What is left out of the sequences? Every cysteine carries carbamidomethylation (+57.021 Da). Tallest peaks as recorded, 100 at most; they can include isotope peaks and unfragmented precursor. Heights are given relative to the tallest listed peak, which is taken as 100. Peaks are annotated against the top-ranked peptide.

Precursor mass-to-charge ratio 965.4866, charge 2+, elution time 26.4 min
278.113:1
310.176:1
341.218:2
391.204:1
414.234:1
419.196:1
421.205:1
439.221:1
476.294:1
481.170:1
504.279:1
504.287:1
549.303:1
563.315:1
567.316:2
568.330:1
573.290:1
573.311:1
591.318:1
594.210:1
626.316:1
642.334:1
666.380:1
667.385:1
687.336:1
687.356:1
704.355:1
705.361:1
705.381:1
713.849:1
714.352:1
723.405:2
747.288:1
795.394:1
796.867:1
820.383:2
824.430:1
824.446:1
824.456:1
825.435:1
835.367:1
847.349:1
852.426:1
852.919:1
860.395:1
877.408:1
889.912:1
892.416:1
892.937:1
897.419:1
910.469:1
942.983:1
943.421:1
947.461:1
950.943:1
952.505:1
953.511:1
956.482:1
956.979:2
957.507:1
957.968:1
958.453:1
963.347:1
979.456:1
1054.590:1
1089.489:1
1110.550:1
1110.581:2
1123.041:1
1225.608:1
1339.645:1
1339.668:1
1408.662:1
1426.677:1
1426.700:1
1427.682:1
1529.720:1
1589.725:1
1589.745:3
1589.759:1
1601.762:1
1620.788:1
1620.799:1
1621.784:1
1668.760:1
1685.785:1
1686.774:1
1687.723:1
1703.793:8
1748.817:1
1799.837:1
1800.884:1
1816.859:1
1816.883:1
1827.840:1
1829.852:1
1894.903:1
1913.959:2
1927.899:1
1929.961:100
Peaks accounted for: y2 at 310.176, b3 at 341.218, int GVKE at 414.234, y3-H2O at 421.205, y3 at 439.221, b4 at 504.279, y4-H2O at 549.303, y4 at 567.316, b5-H2O at 573.311, b5 at 591.318, y5 at 666.380, y5 isotope at 667.385, b6-H2O at 687.356, y13++ at 713.849, y13++ isotope at 714.352, y6 at 723.405, b7 at 820.383, y7 at 824.456, b8 at 877.408, y8 at 952.505, y8 isotope at 953.511, p-H2O++ at 956.482, p-NH3++ at 956.979, b10-NH3 at 1089.489, y10 at 1110.581, y11 at 1225.608, y12 at 1339.645, y13-H2O at 1408.662, y13 at 1426.677, y13 isotope at 1427.682, y14 at 1589.745, b15 at 1620.788, b15 isotope at 1621.784, y15-H2O at 1685.785, y15-NH3 at 1686.774, y15 at 1703.793, y16-NH3 at 1799.837, y16 at 1816.883, p at 1929.961
Putative peptide: IINYSNDGTQTGVKEYK
Conf.: 90%
Other possibilities: n/a
Modified residues: none; Chemical formula: C84H132N22O30; Theoretical neutral mass: 1928.9480 Da; Mass error: +5.5 ppm; Matched intensity: 88%; Cleavages seen: 15 of 16; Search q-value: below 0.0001; Protein's organism: Chryseobacterium nematophagum; Neutral mass: 1928.959 Da; Order taken from the database: Y16-K17

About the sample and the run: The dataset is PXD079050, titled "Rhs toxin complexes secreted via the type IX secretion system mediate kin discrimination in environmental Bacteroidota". Taxon: Chryseobacterium nematophagum. Conditions of this sample: material: culture supernatant (secreted proteins); genotype: wild type; time: overnight culture; extract: TCA precipitation. The proteins had been digested by trypsin. Instrument used: timsTOF HT.